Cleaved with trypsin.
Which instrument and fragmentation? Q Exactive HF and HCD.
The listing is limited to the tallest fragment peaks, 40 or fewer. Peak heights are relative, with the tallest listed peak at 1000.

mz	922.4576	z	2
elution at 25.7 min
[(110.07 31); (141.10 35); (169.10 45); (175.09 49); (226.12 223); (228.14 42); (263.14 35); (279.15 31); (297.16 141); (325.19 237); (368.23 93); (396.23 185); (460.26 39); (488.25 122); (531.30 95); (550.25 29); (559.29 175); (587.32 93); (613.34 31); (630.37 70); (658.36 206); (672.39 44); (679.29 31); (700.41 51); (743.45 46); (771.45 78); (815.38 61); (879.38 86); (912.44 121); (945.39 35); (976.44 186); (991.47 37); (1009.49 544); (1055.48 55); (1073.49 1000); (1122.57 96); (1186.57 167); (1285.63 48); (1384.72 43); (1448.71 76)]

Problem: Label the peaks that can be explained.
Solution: 879.38 = y7, 976.44 = y8, 1073.49 = y9, 1186.57 = y10, 1285.63 = y11, 1448.71 = y12, 169.10 = b2, 297.16 = b3, 396.23 = b4, 559.29 = b5, 658.36 = b6, 771.45 = b7, 815.38 = y7-CH4SO, 912.44 = y8-CH4SO, 1009.49 = y9-CH4SO, 1055.48 = y9-H2O, 1122.57 = y10-CH4SO, 279.15 = b3-H2O, 141.10 = a2, 368.23 = a4, 531.30 = a5, 630.37 = a6, 743.45 = a7, 226.12 = int. PQ, 228.14 = int. QV, 263.14 = int. VY, 325.19 = int. PQV, 488.25 = int. PQVY, 550.25 = int. PPPEE, 587.32 = int. PQVYV, 679.29 = int. PPPEEE, 700.41 = int. PQVYVL

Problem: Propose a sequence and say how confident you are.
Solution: APQVYVLPPPEEEM(ox)TK
Probability: 99%
Could also be: none

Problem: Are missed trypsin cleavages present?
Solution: Zero missed sites.

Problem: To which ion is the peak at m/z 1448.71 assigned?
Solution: For m/z 1448.71, the assignment is y12: the last 12 residues (YVLPPPEEEMTK), charge 1+.

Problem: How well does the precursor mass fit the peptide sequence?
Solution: The computed m/z is 922.4610; the error is therefore -3.6 ppm.